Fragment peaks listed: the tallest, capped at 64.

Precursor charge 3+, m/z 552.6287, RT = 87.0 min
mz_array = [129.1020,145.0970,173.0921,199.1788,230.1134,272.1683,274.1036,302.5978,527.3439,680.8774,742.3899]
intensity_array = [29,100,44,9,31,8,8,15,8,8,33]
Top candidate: TAGVDSALDALDRVPR (probable)
Calculated monoisotopic mass: 1654.8638 Da; Precursor mass error: +0.3 ppm; Share of listed intensity explained: 79%; Backbone bonds with an ion: 4 of 15; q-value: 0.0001; Neutral mass: 1654.864 Da
Peak labels: 145.0970 (a2) | 173.0921 (b2) | 742.3899 (y14^2) | 230.1134 (b3) | 272.1683 (y2) | 527.3439 (y4) | 274.1036 (int. DSA)

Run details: The sample comes from Microbacterium sp. Experimental condition: strain: Viu2A. The digestion used trypsin. The instrument used was Q Exactive HF.